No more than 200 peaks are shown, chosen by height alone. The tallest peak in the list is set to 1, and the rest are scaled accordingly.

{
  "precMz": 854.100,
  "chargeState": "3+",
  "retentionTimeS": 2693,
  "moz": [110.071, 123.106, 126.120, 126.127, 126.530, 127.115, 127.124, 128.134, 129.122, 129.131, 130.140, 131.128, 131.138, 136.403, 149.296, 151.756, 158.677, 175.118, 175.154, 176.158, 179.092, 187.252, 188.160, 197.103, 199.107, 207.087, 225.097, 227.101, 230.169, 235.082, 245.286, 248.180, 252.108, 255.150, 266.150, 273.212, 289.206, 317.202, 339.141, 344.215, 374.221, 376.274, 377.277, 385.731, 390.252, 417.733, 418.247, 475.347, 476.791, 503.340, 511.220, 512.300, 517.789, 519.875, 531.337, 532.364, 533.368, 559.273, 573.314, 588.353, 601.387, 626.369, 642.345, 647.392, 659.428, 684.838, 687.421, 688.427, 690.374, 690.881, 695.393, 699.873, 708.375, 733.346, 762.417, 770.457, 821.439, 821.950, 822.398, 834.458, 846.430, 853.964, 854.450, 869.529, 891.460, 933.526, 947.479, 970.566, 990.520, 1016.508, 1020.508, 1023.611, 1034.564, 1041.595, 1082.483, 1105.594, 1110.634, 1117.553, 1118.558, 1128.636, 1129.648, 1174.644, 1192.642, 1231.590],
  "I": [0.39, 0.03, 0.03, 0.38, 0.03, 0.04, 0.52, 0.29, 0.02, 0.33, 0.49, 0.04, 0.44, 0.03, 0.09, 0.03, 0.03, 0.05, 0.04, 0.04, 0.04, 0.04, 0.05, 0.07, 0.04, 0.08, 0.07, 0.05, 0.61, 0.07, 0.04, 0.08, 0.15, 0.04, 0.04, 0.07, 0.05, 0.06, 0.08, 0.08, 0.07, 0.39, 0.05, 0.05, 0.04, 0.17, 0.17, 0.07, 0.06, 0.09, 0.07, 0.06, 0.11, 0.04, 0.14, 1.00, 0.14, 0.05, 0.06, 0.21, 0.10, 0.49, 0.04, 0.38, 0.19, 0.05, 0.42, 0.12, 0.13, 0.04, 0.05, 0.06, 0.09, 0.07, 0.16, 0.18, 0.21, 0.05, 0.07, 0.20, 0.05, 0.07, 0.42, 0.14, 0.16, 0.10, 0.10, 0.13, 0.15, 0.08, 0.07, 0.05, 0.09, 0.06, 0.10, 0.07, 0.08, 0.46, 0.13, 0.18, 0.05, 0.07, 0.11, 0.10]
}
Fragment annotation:
imm. H: 110.071
reporter: 126.120
reporter: 126.127
reporter: 127.124
reporter: 128.134
reporter: 129.131
reporter: 130.140
reporter: 131.138
SH-28 internal: 197.103
PE-28 internal: 199.107
SH-18 internal: 207.087
SH internal: 225.097
PE internal: 227.101
tag ion: 230.169
HN internal: 252.108
a1: 289.206
b1: 317.202
SHN internal: 339.141
y1: 376.274
y1 M+1: 377.277
a2: 390.252
b2: 418.247
y2: 475.347
a3: 503.340
b3: 531.337
y3: 532.364
y3 M+1: 533.368
y8^2: 559.273
b4: 588.353
y4: 647.392
a5: 659.428
y10^2: 684.838
b5: 687.421
b5 M+1: 688.427
y5: 762.417
b6-64: 770.457
b6: 834.458
b7-64: 869.529
y6: 891.460
b7: 933.526
y7: 1020.508
b8: 1034.564
y8: 1117.553
y8 M+1: 1118.558
b10-64: 1128.636
b10-64 M+1: 1129.648
b10-18: 1174.644
b10: 1192.642
y9: 1231.590
Leading candidate: [+229.1629]-STIGVM[+15.9949]VTASHNPEEDN[+0.9840]GVK[+229.1629]
Certainty: 99%
Elemental formula: C102[13C]8H180N26[15N]2O39S
Monoisotopic mass: 2559.2892 Da
Explained intensity: 69%
Neutral mass: 2559.278 Da
Order taken from the database: A9-S10

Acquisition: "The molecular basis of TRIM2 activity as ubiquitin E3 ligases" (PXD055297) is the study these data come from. Species listed for the study: Homo sapiens and Mus musculus. Recorded for this sample: method: TMT isobaric labelling, high pH reversed-phase fractionation, nanoLC-MS/MS DDA; fraction: fraction 11. Digestion enzyme: trypsin. Fragmentation was done with HCD.